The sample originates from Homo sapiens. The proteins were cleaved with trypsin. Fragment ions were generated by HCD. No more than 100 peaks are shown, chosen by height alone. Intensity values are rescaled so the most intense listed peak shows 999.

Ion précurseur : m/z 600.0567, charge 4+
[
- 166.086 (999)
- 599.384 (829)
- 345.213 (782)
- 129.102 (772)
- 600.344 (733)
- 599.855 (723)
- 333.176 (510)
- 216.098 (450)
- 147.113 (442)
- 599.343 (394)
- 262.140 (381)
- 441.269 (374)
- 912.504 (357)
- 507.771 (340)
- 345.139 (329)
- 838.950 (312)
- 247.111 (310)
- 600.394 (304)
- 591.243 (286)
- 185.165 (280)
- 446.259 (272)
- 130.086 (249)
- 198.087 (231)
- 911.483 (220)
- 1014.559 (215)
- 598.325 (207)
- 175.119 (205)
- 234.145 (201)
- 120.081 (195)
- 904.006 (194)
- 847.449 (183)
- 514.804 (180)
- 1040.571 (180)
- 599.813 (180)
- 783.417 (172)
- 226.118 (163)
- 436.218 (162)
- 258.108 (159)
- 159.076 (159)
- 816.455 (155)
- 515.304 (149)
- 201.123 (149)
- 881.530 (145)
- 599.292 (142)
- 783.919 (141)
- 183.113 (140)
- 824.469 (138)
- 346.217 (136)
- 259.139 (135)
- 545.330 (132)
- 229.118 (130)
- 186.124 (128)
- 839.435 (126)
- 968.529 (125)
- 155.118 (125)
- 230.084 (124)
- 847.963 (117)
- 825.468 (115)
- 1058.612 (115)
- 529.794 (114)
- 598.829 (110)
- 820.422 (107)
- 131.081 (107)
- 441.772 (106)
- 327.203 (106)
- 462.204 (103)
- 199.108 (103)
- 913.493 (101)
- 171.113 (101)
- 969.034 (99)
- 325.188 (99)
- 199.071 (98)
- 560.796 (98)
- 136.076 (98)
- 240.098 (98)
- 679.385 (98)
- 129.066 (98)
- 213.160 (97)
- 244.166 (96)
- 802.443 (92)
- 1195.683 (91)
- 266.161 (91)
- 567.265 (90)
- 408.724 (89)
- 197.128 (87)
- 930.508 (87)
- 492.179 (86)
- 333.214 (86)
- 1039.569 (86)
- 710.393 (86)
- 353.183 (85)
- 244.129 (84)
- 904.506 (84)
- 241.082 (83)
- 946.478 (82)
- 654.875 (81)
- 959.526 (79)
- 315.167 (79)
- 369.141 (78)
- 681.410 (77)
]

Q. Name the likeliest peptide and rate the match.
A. VM(ox)SQEIQEQLHKQQEVIADK - very strong, 99%

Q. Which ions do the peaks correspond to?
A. y1-H2O at 129.102 | y1-NH3 at 130.086 | y1 at 147.113 | b2-CH4SO at 183.113 | y2-H2O at 244.129 | b2 at 247.111 | y2 at 262.140 | y3-H2O at 315.167 | y3 at 333.176 | int. SQE at 345.139 | y4 at 446.259 | b4 at 462.204 | int. M(ox)SQE at 492.179 | y9++ at 529.794 | y5 at 545.330 | b5 at 591.243 | y10++ at 598.325 | y10++ 13C at 598.829 | y11++ at 654.875 | y12-NH3++ at 710.393 | y13++ at 783.417 | y13++ 13C at 783.919 | y7 at 802.443 | y14-NH3++ at 838.950 | y14++ at 847.449 | y15++ at 904.006 | y15++ 13C at 904.506 | y9-H2O at 1040.571

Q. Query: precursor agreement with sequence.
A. Since the calculated m/z is 600.0574, the error works out to -1.2 ppm.

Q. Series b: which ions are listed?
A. b2, b4 and b5.

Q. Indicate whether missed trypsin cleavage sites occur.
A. The count is 1, after K12.

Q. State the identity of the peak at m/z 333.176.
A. m/z 333.176: y3, the last 3 residues (ADK), charge 1+.